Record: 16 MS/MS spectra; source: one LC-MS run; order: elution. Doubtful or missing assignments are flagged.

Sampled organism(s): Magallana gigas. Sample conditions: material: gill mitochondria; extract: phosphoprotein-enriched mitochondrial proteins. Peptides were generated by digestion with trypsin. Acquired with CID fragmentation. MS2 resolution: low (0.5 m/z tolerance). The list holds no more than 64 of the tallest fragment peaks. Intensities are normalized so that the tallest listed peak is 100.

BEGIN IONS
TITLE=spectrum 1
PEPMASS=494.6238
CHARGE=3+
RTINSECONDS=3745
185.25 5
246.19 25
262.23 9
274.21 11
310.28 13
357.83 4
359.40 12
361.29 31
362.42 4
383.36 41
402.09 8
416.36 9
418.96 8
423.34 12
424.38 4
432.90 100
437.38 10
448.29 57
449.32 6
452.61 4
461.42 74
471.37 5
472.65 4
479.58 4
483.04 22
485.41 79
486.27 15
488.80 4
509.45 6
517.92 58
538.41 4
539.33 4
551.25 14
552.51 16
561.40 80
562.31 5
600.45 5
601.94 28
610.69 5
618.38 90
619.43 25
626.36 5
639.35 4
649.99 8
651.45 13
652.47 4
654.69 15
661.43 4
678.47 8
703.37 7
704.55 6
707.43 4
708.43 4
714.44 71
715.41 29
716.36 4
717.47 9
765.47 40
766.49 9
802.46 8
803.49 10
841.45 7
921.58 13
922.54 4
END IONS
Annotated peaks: 432.90 is b8++ | 618.38 is y6 | 561.40 is y5 | 461.42 is b9++ | 517.92 is b10++ | 448.29 is y4 | 383.36 is b7++ | 765.47 is b7 | 361.29 is y3 | 601.94 is b12-H2O++ | 619.43 is y6 isotope | 552.51 is b11-H2O++ | 654.69 is b13++ | 651.45 is b6 | 921.58 is b9 | 359.40 is y7++ | 766.49 is b7 isotope | 717.47 is y7 | 262.23 is y2 | 416.36 is y8++ | 600.45 is y6-H2O | 562.31 is y5 isotope | 538.41 is b5 | 922.54 is b9 isotope | 362.42 is y3 isotope | 652.47 is b6 isotope
Suggested sequence: [Carbamidomethyl]-GVRPAINVGLSVSR (low)

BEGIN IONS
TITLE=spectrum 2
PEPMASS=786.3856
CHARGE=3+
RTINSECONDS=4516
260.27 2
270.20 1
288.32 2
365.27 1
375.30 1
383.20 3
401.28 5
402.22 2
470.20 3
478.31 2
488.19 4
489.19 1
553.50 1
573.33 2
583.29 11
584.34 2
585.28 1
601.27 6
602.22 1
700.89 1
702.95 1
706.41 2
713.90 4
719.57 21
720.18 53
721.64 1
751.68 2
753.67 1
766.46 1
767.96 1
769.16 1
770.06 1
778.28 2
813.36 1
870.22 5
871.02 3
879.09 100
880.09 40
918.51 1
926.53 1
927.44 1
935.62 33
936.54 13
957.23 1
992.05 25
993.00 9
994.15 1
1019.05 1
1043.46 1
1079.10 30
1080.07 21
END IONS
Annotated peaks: 879.09 is y18++ | 935.62 is y19++ | 1079.10 is y21++ | 992.05 is y20++ | 719.57 is y7-NH3 or y21+++ | 583.29 is b5-H2O | 601.27 is b5 | 488.19 is b4 | 470.20 is b4-H2O | 573.33 is a5 | 584.34 is b5-H2O isotope | 489.19 is b4 isotope | 602.22 is b5 isotope
Suggested sequence: TVC[Propionamide]LIPTSAHGTNPASAQMAGMK (low)

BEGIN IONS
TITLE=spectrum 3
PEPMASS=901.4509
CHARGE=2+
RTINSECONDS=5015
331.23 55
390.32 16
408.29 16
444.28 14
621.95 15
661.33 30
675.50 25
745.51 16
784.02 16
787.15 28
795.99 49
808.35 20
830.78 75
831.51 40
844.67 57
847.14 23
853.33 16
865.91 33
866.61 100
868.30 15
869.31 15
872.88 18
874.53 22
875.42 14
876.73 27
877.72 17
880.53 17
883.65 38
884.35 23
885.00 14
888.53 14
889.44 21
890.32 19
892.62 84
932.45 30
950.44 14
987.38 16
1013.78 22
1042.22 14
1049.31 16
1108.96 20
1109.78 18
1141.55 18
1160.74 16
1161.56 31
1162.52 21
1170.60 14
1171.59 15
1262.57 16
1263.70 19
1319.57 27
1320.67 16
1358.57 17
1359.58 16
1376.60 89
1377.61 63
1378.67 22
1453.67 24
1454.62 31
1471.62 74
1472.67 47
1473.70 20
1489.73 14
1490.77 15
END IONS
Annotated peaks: 1376.60 is y13 | 892.62 is precursor-H2O++ | 1471.62 is b14 | 1377.61 is y13 isotope | 844.67 is y16++ | 331.23 is y3 | 795.99 is y15++ | 1472.67 is b14 isotope | 1161.56 is y10 | 1454.62 is b14-NH3 | 661.33 is y6 | 1319.57 is y12 | 1453.67 is b14-H2O | 874.53 is y8 | 1162.52 is y10 isotope | 1141.55 is b11 | 1358.57 is b13 | 745.51 is y14++ | 987.38 is y9 | 1320.67 is y12 isotope | 1262.57 is y11 | 1490.77 is y14 isotope | 1170.60 is a12 | 1489.73 is y14 | 444.28 is y4 | 875.42 is y8 isotope
Suggested sequence: NPTLGGTC[Propionamide]LNVGC[Carbamidomethyl]IPSK (high)

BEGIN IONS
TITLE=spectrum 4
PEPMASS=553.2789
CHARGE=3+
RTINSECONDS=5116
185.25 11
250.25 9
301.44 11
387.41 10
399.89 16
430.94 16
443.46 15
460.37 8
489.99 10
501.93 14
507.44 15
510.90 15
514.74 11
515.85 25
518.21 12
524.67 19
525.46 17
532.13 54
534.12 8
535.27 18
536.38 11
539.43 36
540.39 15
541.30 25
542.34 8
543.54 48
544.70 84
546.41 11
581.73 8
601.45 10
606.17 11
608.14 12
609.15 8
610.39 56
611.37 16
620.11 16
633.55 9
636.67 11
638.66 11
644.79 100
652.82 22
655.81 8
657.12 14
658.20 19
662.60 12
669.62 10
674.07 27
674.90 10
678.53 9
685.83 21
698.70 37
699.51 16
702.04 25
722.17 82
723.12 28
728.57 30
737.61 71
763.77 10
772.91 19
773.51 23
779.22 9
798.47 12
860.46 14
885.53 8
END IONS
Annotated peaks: 737.61 is y13++ | 610.39 is y5 | 539.43 is y4 | 702.04 is y12++ | 773.51 is y6 | 772.91 is y14++ | 399.89 is b8++ | 430.94 is y7++ | 611.37 is y5 isotope | 443.46 is b9++ | 540.39 is y4 isotope | 860.46 is y7 | 798.47 is b8 | 185.25 is b2 | 669.62 is b7 | 250.25 is b5++ | 885.53 is b9
Suggested sequence: IAAKN[Deamidated]GLESYAFNMK (high)

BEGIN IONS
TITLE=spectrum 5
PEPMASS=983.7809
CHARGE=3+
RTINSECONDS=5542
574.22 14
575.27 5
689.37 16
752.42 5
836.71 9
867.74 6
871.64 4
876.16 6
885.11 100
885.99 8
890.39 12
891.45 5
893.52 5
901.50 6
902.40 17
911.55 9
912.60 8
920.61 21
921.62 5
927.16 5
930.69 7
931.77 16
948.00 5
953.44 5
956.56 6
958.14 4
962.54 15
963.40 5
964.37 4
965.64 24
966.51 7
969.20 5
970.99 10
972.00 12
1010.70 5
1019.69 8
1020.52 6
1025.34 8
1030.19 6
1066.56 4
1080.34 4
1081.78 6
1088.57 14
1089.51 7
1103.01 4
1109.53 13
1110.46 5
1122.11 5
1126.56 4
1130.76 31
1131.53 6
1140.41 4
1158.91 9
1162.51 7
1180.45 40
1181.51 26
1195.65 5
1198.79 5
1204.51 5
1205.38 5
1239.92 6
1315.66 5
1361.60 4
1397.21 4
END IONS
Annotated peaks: 885.11 is y18++ | 1180.45 is b11 | 1130.76 is b23++ | 1181.51 is b11 isotope | 965.64 is b20-H2O++ | 920.61 is y19++ | 902.40 is y8 | 689.37 is y6 | 574.22 is y5 or a6 | 1088.57 is y10 | 1109.53 is b10 | 911.55 is y19-H2O++ | 836.71 is y17++ | 1089.51 is y10 isotope | 1162.51 is b11-H2O | 1110.46 is b10 isotope | 953.44 is a9 | 752.42 is y15++
Suggested sequence: GFDPGQDTYQAPPADGSGVSVNVDPNSTR as its M+1 isotope (high)

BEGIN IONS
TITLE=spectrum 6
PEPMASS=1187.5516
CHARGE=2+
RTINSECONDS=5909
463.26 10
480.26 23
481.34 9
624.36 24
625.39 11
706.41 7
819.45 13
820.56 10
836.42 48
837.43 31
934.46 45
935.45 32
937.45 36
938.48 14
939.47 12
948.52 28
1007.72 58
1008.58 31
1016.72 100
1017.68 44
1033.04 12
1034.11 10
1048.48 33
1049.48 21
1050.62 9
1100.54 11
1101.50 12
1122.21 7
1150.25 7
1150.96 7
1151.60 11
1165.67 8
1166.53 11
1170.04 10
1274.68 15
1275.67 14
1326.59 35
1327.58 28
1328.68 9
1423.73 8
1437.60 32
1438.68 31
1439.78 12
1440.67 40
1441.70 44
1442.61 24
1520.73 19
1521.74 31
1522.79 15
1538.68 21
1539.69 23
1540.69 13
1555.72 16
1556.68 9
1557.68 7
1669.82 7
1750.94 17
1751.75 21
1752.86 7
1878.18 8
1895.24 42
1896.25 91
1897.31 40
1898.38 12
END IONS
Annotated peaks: 1016.72 is y17++ | 836.42 is y7 | 934.46 is b7 | 1441.70 is y12 isotope | 1440.67 is y12 | 937.45 is y8 | 1326.59 is y11 | 1048.48 is b8 | 935.45 is b7 isotope | 1437.60 is b11 | 837.43 is y7 isotope | 1438.68 is b11 isotope | 1327.58 is y11 isotope | 624.36 is y5 | 1539.69 is b12 isotope | 480.26 is b3 | 1049.48 is b8 isotope | 1538.68 is b12 | 1520.73 is b12-H2O | 1555.72 is y13 | 1274.68 is b10 | 938.48 is y8 isotope | 1275.67 is b10 isotope | 819.45 is b6 | 1033.04 is b17++ | 625.39 is y5 isotope | 1100.54 is y9 | 463.26 is b3-NH3 | 1556.68 is y13 isotope | 481.34 is b3 isotope | 1423.73 is y12-NH3 | 706.41 is b5
Suggested sequence: [Carbamidomethyl]-WVHPEIDNPEYTPDSNLYK (low)

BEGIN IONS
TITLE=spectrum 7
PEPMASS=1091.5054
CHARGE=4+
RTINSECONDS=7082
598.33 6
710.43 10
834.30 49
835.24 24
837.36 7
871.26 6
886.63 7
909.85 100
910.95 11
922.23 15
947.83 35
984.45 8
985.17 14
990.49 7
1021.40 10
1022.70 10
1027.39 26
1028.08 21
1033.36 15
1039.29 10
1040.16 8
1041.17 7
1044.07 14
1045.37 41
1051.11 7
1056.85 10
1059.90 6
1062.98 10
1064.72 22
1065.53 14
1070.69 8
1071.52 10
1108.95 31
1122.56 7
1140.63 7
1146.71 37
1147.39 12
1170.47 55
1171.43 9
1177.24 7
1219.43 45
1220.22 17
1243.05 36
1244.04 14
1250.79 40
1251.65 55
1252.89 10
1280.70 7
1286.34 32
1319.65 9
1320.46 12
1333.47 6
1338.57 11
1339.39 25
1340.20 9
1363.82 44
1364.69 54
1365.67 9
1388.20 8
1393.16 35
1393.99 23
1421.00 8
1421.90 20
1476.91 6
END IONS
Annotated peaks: 909.85 is y23+++ | 1170.47 is y30+++ | 1219.43 is y31+++ | 1363.82 is y23++ or b36+++ | 1250.79 is y21++ | 1146.71 is b21++ or y29+++ | 1243.05 is y32+++ | 947.83 is y24+++ | 1393.16 is y36+++ | 1286.34 is y33+++ | 1108.95 is y28+++ or b20-H2O++ | 1033.36 is y26+++ | 1421.00 is y24++ | 837.36 is b8-H2O | 990.49 is y25+++ | 1122.56 is y19++
Suggested sequence: VSYGTEAFAINLQQNPEPC[Carbamidomethyl]DGEVAFHFN[Deamidated]PRPGEQQC[Carbamidomethyl]VR (very low); or VSYGTEAFAINLQQN[Deamidated]PEPC[Carbamidomethyl]DGEVAFHFNPRPGEQQC[Carbamidomethyl]VR (very low); or VSYGTEAFAINLQQNPEPC[Carbamidomethyl]DGEVAFHFNPRPGEQQC[Carbamidomethyl]VR as its M+1 isotope (very low); or VSYGTEAFAINLQQNPEPC[Carbamidomethyl]DGEVAFHFNPRPGEQQ[Deamidated]C[Carbamidomethyl]VR (very low)

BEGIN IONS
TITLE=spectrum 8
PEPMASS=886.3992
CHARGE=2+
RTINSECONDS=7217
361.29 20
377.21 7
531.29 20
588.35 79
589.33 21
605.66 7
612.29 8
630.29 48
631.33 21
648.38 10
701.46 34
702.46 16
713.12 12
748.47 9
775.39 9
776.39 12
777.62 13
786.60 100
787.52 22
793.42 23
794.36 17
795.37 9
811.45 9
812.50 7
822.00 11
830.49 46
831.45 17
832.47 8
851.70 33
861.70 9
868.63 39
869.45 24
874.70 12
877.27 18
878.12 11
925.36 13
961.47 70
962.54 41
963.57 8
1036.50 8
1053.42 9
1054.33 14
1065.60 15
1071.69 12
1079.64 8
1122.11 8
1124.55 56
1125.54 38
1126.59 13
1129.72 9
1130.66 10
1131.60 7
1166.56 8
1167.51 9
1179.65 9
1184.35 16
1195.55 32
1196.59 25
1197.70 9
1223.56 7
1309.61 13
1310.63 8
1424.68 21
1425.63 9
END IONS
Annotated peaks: 786.60 is y14++ | 588.35 is y6 | 961.47 is y9 | 1124.55 is y10 | 630.29 is b6-H2O | 830.49 is y8 | 962.54 is y9 isotope | 1125.54 is y10 isotope | 701.46 is y7 | 1195.55 is y11 | 1196.59 is y11 isotope | 793.42 is b7-H2O | 589.33 is y6 isotope | 1424.68 is y13 | 361.29 is y3 | 531.29 is y5 | 877.27 is precursor-H2O++ | 831.45 is y8 isotope | 702.46 is y7 isotope | 1054.33 is b9-NH3 | 925.36 is b8-NH3 | 1309.61 is y12 | 713.12 is y13++ | 822.00 is y15++ | 648.38 is b6 | 1425.63 is y13 isotope | 1053.42 is b9-H2O | 1167.51 is b10-NH3 | 811.45 is b7 | 1166.56 is b10-H2O | 1310.63 is y12 isotope | 1223.56 is b11-H2O
Suggested sequence: EAFN[Deamidated]NAYMELGGLGER (moderate); or EAFNN[Deamidated]AYMELGGLGER (very low)

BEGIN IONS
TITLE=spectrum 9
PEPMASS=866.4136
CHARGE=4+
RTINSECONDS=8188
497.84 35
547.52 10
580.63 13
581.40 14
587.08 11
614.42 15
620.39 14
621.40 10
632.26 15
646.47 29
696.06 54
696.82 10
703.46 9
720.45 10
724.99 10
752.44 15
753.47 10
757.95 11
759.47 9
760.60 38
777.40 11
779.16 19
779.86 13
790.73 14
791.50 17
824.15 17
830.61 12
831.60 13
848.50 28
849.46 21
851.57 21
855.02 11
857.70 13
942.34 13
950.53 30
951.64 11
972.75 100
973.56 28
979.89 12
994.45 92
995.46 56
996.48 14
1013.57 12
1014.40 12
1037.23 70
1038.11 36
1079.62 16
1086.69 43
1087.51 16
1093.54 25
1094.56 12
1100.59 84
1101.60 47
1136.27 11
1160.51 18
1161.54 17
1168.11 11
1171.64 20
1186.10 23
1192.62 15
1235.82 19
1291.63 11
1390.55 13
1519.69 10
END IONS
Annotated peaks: none made
Suggested sequence: no peptide assigned

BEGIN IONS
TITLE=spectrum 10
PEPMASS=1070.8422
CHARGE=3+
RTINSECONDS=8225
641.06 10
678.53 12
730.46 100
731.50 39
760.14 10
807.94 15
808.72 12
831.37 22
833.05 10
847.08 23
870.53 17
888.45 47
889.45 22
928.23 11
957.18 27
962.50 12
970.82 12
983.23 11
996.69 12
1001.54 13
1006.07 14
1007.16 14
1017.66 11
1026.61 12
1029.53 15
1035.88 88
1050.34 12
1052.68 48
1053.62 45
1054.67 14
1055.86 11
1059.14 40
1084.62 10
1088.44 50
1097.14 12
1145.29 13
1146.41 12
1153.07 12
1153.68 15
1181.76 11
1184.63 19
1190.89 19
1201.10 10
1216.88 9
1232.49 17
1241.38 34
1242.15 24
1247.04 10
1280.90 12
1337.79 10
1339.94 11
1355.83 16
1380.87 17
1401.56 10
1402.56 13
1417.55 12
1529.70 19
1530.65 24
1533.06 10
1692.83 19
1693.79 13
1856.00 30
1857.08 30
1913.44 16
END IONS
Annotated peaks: 730.46 is y6 | 1088.44 is y10 | 888.45 is y8 | 731.50 is y6 isotope | 1241.38 is b23++ | 1857.08 is b16 isotope | 1856.00 is b16 | 957.18 is b17++ | 847.08 is b15++ | 831.37 is y7 | 889.45 is y8 isotope | 1692.83 is b15 | 1529.70 is b14 | 1190.89 is b22++ | 1184.63 is y11-NH3 | 870.53 is y8-H2O | 1355.83 is y13 | 1001.54 is y9 | 1402.56 is b26++ | 1693.79 is b15 isotope | 1153.07 is b21-H2O++ | 1280.90 is b24-H2O++ or y12-H2O | 678.53 is y13++ | 996.69 is b18-H2O++ | 1181.76 is b22-H2O++ | 1084.62 is b10 | 1401.56 is b13 | 1337.79 is y13-H2O | 760.14 is y14++ | 1533.06 is b28++
Suggested sequence: GPEPEPLSNYMDAQYYGPISIGTPPQNFK (high)

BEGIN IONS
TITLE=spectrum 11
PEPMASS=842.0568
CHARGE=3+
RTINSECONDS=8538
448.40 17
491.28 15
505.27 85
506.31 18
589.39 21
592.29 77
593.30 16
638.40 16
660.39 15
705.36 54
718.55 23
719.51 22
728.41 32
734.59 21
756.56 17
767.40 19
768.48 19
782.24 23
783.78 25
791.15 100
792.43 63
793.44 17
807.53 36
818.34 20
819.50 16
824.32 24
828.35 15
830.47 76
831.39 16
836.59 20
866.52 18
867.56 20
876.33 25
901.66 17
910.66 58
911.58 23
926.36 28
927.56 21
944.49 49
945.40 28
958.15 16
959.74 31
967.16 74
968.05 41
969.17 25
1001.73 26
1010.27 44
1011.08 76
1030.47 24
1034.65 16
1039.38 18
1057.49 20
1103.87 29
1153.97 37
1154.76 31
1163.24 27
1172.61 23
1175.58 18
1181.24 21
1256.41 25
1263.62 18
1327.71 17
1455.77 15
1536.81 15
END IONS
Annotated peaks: 791.15 is y15++ | 505.27 is y5 | 592.29 is y6 | 967.16 is b19++ | 910.66 is b18++ | 705.36 is y7 | 944.49 is b10 | 1010.27 is b20++ | 1153.97 is b23++ | 1103.87 is b22++ | 945.40 is b10 isotope | 926.36 is b10-H2O | 1001.73 is b20-H2O++ | 876.33 is y17++ | 1172.61 is b12 | 734.59 is y14++ | 589.39 is b6 | 1057.49 is b11 | 818.34 is y8-H2O | 1039.38 is b21++ or b11-H2O | 506.31 is y5 isotope | 448.40 is y4 | 901.66 is b18-H2O++ | 593.30 is y6 isotope | 958.15 is b19-H2O++ | 828.35 is b9-NH3 | 660.39 is b7
Suggested sequence: AESSDVANAVLDGADC[Propionamide]VMLSGETAK (very low)

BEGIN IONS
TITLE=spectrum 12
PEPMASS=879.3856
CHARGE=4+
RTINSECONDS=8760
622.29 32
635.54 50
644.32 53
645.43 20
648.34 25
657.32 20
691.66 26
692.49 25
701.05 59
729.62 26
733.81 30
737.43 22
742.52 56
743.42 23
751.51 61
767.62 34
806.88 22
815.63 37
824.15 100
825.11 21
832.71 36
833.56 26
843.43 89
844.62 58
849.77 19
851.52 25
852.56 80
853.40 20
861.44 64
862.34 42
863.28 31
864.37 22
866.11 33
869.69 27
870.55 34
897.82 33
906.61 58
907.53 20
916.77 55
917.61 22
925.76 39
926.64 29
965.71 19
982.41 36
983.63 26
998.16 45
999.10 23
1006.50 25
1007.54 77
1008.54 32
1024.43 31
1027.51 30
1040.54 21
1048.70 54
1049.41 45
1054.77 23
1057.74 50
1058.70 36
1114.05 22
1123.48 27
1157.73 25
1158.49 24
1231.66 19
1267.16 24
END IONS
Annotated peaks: 824.15 is y7 | 852.56 is y16++ | 1007.54 is y18++ | 751.51 is b14++ | 701.05 is b13++ | 906.61 is b16++ | 644.32 is b12++ | 925.76 is y17++ | 982.41 is y9 | 622.29 is y5 | 1267.16 is b23++ | 737.43 is y6 | 825.11 is y7 isotope | 1231.66 is b22++
Suggested sequence: QTFSGHESDINAITYFPN[Deamidated]GYAFATGSDDATC[Carbamidomethyl]R (moderate); or QTFSGHESDINAITYFPNGYAFATGSDDATC[Carbamidomethyl]R as its M+1 isotope (very low)

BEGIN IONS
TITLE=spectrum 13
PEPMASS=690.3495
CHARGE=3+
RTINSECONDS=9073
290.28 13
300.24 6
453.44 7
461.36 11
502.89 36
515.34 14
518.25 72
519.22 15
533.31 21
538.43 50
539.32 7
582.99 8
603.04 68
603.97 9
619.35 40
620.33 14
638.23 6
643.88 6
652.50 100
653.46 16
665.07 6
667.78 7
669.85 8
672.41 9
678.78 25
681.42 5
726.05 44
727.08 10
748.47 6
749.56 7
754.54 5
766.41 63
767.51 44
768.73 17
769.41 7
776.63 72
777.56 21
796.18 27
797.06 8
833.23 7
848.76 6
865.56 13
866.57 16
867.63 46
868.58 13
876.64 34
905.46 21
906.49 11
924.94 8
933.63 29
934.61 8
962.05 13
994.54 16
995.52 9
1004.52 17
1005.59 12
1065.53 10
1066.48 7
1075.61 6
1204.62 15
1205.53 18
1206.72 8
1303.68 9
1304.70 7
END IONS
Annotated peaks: 652.50 is b11++ | 776.63 is b13++ | 518.25 is y5 | 603.04 is b10++ | 766.41 is y7 | 538.43 is b9++ | 867.63 is y16-H2O++ | 726.05 is b12++ | 619.35 is y6 | 502.89 is b8++ | 876.64 is y16++ | 933.63 is b16++ | 796.18 is b14-H2O++ | 905.46 is b7 | 533.31 is b4 or y10++ | 1004.52 is b8 | 994.54 is y9 | 519.22 is y5 isotope | 1204.62 is b10 | 620.33 is y6 isotope | 515.34 is b4-H2O | 290.28 is a2 | 962.05 is b17++ | 865.56 is y8 | 1005.59 is b8 isotope | 906.49 is b7 isotope | 461.36 is y4 | 1065.53 is y10 | 1303.68 is b11 | 995.52 is y9 isotope | 582.99 is y11++ | 833.23 is y15++ | 1304.70 is b11 isotope | 1066.48 is y10 isotope | 1075.61 is b9 | 300.24 is b2-H2O | 748.47 is y7-H2O
Suggested sequence: [Carbamidomethyl]-FLSQPFQVAEVFTGQEGK (low)

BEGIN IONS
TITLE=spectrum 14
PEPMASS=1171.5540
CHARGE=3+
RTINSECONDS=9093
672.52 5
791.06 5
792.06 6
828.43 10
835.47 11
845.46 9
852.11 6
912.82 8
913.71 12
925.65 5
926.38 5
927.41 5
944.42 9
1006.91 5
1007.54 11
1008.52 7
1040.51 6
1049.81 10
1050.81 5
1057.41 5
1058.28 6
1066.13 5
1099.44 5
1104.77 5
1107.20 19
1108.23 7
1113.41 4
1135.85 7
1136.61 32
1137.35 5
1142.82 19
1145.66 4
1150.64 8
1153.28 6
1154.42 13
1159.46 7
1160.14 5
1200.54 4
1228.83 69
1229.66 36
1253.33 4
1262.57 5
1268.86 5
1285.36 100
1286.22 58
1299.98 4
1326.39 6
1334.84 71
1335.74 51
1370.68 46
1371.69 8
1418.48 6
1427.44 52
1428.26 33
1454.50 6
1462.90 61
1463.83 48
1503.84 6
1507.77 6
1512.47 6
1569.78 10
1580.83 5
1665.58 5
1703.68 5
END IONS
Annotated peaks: 1285.36 is y24++ | 1334.84 is y25++ | 1228.83 is y23++ | 1462.90 is y28++ | 1427.44 is y27++ | 1107.20 is y20++ | 1142.82 is y21++ | 1154.42 is b23++ or b12-H2O | 1007.54 is y9 | 835.47 is y7 | 1049.81 is y19++ | 828.43 is b9-NH3 | 1569.78 is y30++ | 845.46 is b9 | 944.42 is b10 | 912.82 is y17++ | 1008.52 is y9 isotope | 1512.47 is y29++ | 927.41 is b10-NH3 | 1580.83 is y15 | 1057.41 is b11 | 926.38 is b10-H2O | 672.52 is y6 | 791.06 is y15++
Suggested sequence: AESSDVANAVLDGADC[Propionamide]VMLSGETAKGDYPLESVK (very low)

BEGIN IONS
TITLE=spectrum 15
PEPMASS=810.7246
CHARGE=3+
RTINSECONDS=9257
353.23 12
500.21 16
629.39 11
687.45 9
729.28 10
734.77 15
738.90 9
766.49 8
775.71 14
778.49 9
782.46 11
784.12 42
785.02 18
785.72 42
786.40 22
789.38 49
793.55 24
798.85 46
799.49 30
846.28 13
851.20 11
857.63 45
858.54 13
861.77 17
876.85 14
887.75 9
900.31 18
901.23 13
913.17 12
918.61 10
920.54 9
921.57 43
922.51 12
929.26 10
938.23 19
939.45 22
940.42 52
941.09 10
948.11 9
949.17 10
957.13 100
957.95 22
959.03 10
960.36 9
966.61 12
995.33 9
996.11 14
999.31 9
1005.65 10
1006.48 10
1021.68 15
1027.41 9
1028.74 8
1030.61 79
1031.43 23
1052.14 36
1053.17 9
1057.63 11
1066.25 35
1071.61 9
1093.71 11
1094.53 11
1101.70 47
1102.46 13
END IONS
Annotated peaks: 957.13 is y17++ | 1030.61 is y18++ | 1101.70 is y20++ | 857.63 is y15++ | 921.57 is y16++ or b9 | 784.12 is y14++ | 1066.25 is y19++ | 500.21 is b5-H2O | 353.23 is b4-H2O | 629.39 is y5 | 1057.63 is y9 | 687.45 is b13++ | 1071.61 is b20++
Suggested sequence: EVAAFAQFGSDLDQATQNLLNR and a sodium ion in place of a proton (+21.982 Da), position not fixed by the fragments (high)

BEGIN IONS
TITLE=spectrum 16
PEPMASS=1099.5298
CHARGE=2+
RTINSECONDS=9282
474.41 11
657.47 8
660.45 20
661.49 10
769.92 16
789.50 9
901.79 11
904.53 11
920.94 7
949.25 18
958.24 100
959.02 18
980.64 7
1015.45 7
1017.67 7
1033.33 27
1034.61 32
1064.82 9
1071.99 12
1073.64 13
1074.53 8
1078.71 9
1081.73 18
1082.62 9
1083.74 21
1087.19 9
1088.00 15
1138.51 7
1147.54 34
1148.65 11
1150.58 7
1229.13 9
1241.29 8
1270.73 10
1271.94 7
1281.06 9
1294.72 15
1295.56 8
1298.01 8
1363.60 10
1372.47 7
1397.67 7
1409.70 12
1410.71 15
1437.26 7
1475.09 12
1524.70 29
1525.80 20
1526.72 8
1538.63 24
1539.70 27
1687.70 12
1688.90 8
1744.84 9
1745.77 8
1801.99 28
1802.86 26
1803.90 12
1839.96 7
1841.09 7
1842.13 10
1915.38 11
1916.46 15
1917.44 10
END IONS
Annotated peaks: 958.24 is y16++ | 1147.54 is y9 | 1524.70 is y12 | 1801.99 is y15 | 1033.33 is y8 or b9-H2O | 1539.70 is b13 isotope | 1802.86 is y15 isotope | 1538.63 is b13 | 660.45 is y5 | 1525.80 is y12 isotope | 1294.72 is y10 | 1687.70 is y13 | 1409.70 is y11 | 904.53 is b8 | 901.79 is y15++ | 474.41 is y4 | 1148.65 is y9 isotope | 661.49 is y5 isotope | 1744.84 is y14 | 789.50 is b7 | 1295.56 is y10 isotope | 1745.77 is y14 isotope | 1839.96 is b15 | 1015.45 is y8-H2O | 1841.09 is b15 isotope
Suggested sequence: [Carbamidomethyl]-LLLGGYDDFNC[Carbamidomethyl]NVWDVLK (moderate)